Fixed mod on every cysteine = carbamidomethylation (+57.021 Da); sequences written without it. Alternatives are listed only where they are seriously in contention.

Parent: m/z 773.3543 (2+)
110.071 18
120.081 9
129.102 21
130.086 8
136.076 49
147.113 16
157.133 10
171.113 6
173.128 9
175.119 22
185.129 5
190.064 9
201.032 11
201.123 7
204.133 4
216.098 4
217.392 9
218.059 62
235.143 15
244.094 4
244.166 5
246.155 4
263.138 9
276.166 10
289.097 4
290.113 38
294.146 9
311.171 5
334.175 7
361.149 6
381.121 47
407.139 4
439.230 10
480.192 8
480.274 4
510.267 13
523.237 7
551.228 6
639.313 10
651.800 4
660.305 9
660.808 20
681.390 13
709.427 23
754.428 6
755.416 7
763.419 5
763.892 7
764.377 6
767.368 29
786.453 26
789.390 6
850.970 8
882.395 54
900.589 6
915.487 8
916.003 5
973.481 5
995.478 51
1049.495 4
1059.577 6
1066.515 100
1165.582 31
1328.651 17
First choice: GCYVALDQEAYTR, probability 0.99
Modified residues: only the fixed ones | Formula: C66H100N18O23S | Precursor mass error: +0.7 ppm | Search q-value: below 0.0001 | From protein: Long-chain fatty acid transport protein 4 (Slc27a4, Q91VE0) | Residues: 623-635 | Order taken from the database: G1-C2
Fragment annotation:
ion	m/z
Imm-Y	136.076
int AL-CO	157.133
int VA	171.113
y1	175.119
int AL	185.129
a2	190.064
int DQ-CO	216.098
b2	218.059
int YV-CO	235.143
int DQ	244.094
int YV	263.138
y2	276.166
int YVA	334.175
b3	381.121
y3	439.230
b4	480.192
y4	510.267
a5	523.237
b5	551.228
y5	639.313
y6	767.368
y7	882.395
y8	995.478
y9-NH3	1049.495
y9	1066.515
y10	1165.582
y11	1328.651

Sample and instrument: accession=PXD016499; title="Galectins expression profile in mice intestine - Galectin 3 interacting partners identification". Sampled organism(s): Mus musculus. The protease used was trypsin. Fragmented by HCD.